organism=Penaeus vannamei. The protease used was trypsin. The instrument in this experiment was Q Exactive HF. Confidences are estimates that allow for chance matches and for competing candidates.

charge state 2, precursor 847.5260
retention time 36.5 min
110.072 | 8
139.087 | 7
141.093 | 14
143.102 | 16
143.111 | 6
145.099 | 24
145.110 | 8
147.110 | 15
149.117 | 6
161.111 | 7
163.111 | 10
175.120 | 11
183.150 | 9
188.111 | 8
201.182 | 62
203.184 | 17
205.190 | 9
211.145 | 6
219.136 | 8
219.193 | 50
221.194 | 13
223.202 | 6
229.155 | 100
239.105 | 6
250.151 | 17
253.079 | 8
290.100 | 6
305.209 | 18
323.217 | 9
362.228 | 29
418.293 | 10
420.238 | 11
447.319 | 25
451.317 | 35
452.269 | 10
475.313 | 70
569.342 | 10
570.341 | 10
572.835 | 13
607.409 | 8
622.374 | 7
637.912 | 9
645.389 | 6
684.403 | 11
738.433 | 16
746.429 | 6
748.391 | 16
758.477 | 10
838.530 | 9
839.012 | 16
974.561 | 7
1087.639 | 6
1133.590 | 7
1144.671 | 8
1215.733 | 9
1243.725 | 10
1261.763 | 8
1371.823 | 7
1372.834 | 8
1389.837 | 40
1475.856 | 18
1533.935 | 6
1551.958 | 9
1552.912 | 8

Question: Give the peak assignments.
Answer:
mz,ion
451.32,y1
607.41,y3
637.91,y9++
420.24,b1
748.39,b4
974.56,b6
1087.64,b7
1144.67,b8
572.84,b8++
1243.73,b9
622.37,b9++
1215.73,a9
838.53,p-H2O++
839.01,p-NH3++

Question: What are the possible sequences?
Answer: [iTRAQ8plex]-DRGDLLLGVK[iTRAQ8plex]
Certainty: firm
Also possible: none

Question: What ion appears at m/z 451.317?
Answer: For m/z 451.317, the assignment is y1: the last residue (K), charge 1+.

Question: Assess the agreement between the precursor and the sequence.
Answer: Theory gives m/z 847.5247; the error is then +1.6 ppm.